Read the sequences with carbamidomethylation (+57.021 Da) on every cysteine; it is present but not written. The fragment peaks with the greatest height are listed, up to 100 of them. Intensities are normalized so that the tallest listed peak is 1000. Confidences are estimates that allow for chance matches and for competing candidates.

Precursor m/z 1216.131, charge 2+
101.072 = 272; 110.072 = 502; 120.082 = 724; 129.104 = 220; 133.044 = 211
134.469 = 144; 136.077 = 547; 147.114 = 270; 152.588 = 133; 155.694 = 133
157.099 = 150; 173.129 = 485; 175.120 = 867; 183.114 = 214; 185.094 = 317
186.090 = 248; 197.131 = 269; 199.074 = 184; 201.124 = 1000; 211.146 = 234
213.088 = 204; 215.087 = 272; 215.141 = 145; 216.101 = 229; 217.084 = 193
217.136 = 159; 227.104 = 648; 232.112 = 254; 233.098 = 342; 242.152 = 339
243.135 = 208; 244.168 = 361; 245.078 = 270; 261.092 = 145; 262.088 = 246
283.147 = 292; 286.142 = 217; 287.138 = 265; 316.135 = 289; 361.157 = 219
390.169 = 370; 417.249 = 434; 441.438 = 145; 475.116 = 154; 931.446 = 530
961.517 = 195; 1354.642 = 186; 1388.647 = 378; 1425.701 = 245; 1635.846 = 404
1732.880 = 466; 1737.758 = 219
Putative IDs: {"TVFYTSPPIATYEESLACLLR": "85%", "another sequence or form": "15%"}
Mods: only the fixed ones | Formula: C111H171N25O34S | Theoretical neutral mass: 2430.2141 Da | Share of listed intensity explained: 35% | Bond coverage: 6 of 20 | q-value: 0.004 | Organism: Clonorchis sinensis | Precursor neutral mass: 2430.247 Da | Specificity: one end was not made by the enzyme | Residues the ladder does not order: T1-V2, F3-S6, P8-I9, A10-E13, E14-L20
Assignments: immonium F (120.082) | immonium C(cam) (133.044) | immonium Y (136.077) | a2 (173.129) | y1 (175.120) | b2-H2O (183.114) | b2 (201.124) | int TSP (286.142) | y8 (961.517) | y12 (1425.701) | y14 (1635.846) | y15 (1732.880)

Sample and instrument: Species listed for the study: Rattus norvegicus and Clonorchis sinensis. Proteolysis was carried out with trypsin. Spectrometer: LTQ Orbitrap Elite.